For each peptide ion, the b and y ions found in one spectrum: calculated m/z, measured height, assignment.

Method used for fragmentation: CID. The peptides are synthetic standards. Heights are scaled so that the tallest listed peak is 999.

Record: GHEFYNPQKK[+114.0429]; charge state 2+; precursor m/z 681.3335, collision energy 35
> 195.088,130 "b2"
> 261.156,30 "y1"
> 324.130,440 "b3"
> 389.251,160 "y2"
> 471.199,250 "b4"
> 487.212,10 "b8++"
> 517.309,30 "y3"
> 551.259,20 "b9++"
> 584.293,60 "y8++"
> 614.362,999 "y4"
> 634.262,529 "b5"
> 652.823,160 "y9++"
> 728.405,579 "y5"
> 748.305,659 "b6"
> 845.358,40 "b7"
> 891.468,579 "y6"
> 973.416,110 "b8"
> 1038.537,739 "y7"
> 1167.579,729 "y8"

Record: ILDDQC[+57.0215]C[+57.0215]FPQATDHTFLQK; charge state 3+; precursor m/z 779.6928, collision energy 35
> 227.175,20 "b2"
> 342.202,30 "b3"
> 457.229,20 "b4"
> 530.775,20 "y9++"
> 585.288,30 "b5"
> 636.372,10 "y5"
> 643.330,190 "y11++"
> 716.865,50 "y12++"
> 745.319,30 "b6"
> 773.430,10 "y6"
> 796.880,100 "y13++"
> 876.895,250 "y14++"
> 888.457,10 "y7"
> 905.349,10 "b7"
> 940.925,120 "y15++"
> 975.411,10 "b16++"
> 989.505,30 "y8"
> 998.438,200 "y16++"
> 1031.953,10 "b17++"
> 1052.418,30 "b8"
> 1055.952,999 "y17++"
> 1060.542,10 "y9"
> 1095.983,10 "b18++"
> 1112.494,80 "y18++"
> 1285.654,30 "y11"

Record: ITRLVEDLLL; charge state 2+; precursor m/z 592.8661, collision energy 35
> 245.186,70 "y2"
> 356.721,30 "b6++"
> 358.270,20 "y3"
> 371.240,20 "b3"
> 414.235,20 "b7++"
> 470.777,410 "b8++"
> 473.297,20 "y4"
> 484.324,20 "b4"
> 527.319,999 "b9++"
> 536.324,30 "y9++"
> 583.393,150 "b5"
> 602.340,10 "y5"
> 712.435,70 "b6"
> 827.462,70 "b7"
> 940.546,440 "b8"
> 1053.630,110 "b9"

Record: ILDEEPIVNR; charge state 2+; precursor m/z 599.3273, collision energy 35
> 175.119,30 "y1"
> 227.175,230 "b2"
> 289.162,150 "y2"
> 342.202,150 "b3"
> 388.230,140 "y3"
> 471.245,140 "b4"
> 486.243,50 "y8++"
> 501.314,30 "y4"
> 542.785,180 "y9++"
> 697.340,10 "b6"
> 727.410,300 "y6"
> 810.424,110 "b7"
> 856.452,170 "y7"
> 909.493,120 "b8"
> 971.479,999 "y8"
> 1023.536,30 "b9"
> 1084.563,50 "y9"

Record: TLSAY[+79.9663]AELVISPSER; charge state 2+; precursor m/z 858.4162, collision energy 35
> 304.162,10 "y2"
> 488.246,300 "y4"
> 575.278,999 "y5"
> 616.238,30 "b5"
> 687.275,30 "b6"
> 688.362,509 "y6"
> 707.834,10 "y12++"
> 751.350,90 "y13++"
> 787.431,350 "y7"
> 816.318,90 "b7"
> 900.515,100 "y8"
> 929.402,150 "b8"
> 1028.470,290 "b9"
> 1029.557,130 "y9"
> 1100.595,70 "y10"
> 1141.554,430 "b10"
> 1228.586,140 "b11"
> 1343.624,30 "y11"
> 1414.661,20 "y12"
> 1501.693,10 "y13"

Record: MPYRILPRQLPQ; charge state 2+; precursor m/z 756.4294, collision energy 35
> 244.129,100 "y2"
> 357.213,10 "y3"
> 387.720,30 "b6++"
> 392.164,20 "b3"
> 485.272,10 "y4"
> 514.297,120 "b8++"
> 548.265,90 "b4"
> 560.851,70 "y9++"
> 578.326,140 "b9++"
> 634.868,160 "b10++"
> 641.373,60 "y5"
> 642.383,60 "y10++"
> 661.349,90 "b5"
> 683.395,999 "b11++"
> 690.909,50 "y11++"
> 738.426,340 "y6"
> 774.433,150 "b6"
> 851.510,130 "y7"
> 964.594,210 "y8"
> 1027.587,40 "b8"
> 1120.695,30 "y9"
> 1268.730,10 "b10"
> 1365.782,40 "b11"

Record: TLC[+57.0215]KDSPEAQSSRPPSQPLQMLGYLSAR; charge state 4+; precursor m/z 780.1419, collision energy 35
> 246.156,50 "y2"
> 333.188,110 "y3"
> 333.682,30 "y6++"
> 390.224,20 "y7++"
> 446.272,100 "y4"
> 455.744,30 "y8++"
> 466.213,10 "b8++"
> 501.732,20 "b9++"
> 519.774,50 "y9++"
> 519.916,30 "b14+++"
> 552.267,10 "b15+++"
> 565.761,140 "b10++"
> 576.316,20 "y10++"
> 581.277,30 "b16+++"
> 605.330,20 "y16+++"
> 609.336,320 "y5"
> 618.292,100 "b5"
> 623.964,90 "b17+++"
> 624.842,230 "y11++"
> 634.340,20 "y17+++"
> 652.793,50 "b12++"
> 656.314,180 "b18+++"
> 663.351,10 "y18+++"
> 666.357,999 "y6"
> 688.871,60 "y12++"
> 694.009,290 "b19+++"
> 705.324,80 "b6"
> 706.037,40 "y19+++"
> 729.716,40 "y20+++"
> 730.844,569 "b13++"
> 732.387,40 "y13++"
> 736.695,250 "b20+++"
> 772.730,20 "y21+++"
> 805.081,30 "y22+++"
> 818.070,649 "b22+++"
> 827.896,70 "b15++"
> 829.440,100 "y15++"
> 834.092,30 "y23+++"
> 837.077,460 "b23+++"
> 871.412,80 "b16++"
> 872.434,30 "y24+++"
> 891.432,290 "b24+++"
> 907.491,40 "y16++"
> 910.482,250 "y8"
> 915.133,40 "y25+++"
> 929.126,380 "b25+++"
> 931.419,80 "b8"
> 935.442,979 "b17++"
> 951.007,130 "y17++"
> 958.137,480 "b26+++"
> 968.476,280 "y26+++"
> 981.816,50 "b27+++"
> 983.968,60 "b18++"
> 994.523,180 "y18++"
> 1002.456,50 "b9"
> 1006.171,10 "y27+++"
> 1038.540,250 "y9"
> 1040.510,370 "b19++"
> 1058.552,60 "y19++"
> 1094.071,30 "y20++"
> 1104.539,320 "b20++"
> 1130.515,10 "b10"
> 1151.624,20 "y10"
> 1170.060,220 "b21++"
> 1217.547,10 "b11"
> 1226.602,10 "b22++"
> 1248.677,40 "y11"
> 1255.112,30 "b23++"
> 1336.644,40 "b24++"

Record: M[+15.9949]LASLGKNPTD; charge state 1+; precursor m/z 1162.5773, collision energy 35
> 332.164,20 "b3"
> 419.196,20 "b4"
> 446.188,30 "y4"
> 532.280,50 "b5"
> 574.283,40 "y5"
> 589.301,40 "b6"
> 631.305,140 "y6"
> 717.396,290 "b7"
> 744.389,100 "y7"
> 831.439,999 "b8"
> 902.458,130 "y9"
> 928.492,30 "b9"
> 1029.540,210 "b10"